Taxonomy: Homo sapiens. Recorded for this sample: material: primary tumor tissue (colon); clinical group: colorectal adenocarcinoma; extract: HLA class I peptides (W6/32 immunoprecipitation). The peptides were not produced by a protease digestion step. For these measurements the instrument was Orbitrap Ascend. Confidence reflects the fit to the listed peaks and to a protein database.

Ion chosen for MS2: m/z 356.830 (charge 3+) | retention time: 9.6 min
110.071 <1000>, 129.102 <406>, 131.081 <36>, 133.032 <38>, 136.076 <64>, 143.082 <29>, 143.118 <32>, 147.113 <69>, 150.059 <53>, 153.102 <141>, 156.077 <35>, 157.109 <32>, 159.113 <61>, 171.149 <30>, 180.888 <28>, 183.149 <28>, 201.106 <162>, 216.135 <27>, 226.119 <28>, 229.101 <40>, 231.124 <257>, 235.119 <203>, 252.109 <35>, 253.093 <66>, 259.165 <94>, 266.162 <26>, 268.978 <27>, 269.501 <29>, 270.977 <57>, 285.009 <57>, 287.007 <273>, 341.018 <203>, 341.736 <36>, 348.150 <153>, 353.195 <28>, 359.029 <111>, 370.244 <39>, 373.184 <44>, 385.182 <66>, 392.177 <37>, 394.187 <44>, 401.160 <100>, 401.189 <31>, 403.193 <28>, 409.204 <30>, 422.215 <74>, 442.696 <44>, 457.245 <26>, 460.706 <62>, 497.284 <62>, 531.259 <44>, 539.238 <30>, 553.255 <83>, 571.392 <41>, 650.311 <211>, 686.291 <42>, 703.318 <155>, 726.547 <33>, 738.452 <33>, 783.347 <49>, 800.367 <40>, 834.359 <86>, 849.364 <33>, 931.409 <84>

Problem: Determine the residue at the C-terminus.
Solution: M, that is, methionine.

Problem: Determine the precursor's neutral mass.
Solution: Mass (neutral) 1067.468 Da, computed as (m/z − 1.00728) × 3.

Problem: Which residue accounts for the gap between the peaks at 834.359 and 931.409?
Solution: Peak-to-peak difference 97.050; matches proline (P), residue mass 97.053.

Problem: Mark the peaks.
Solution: 150.059 -> y1 | 401.160 -> y3 | 703.318 -> y6 | 834.359 -> y7 | 931.409 -> y8 | 235.119 -> b2 | 403.193 -> b7++ | 686.291 -> y6-NH3 | 348.150 -> b3-H2O | 650.311 -> b6-H2O | 394.187 -> b7-H2O++ | 353.195 -> int(SKH) | 531.259 -> int(PMSSK) | 110.071 -> Imm-H

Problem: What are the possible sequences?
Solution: HPMSSKHNM
Confidence in the match: 99%
Alternative assignments: none in contention

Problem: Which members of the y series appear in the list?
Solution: y1, y3, y6, y7 and y8.

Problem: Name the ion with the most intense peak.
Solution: The m/z 110.071 peak is Imm-H, meaning the immonium ion of histidine.

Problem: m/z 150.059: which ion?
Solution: The identity of the m/z 150.059 peak is y1: the last residue (M), charge 1+.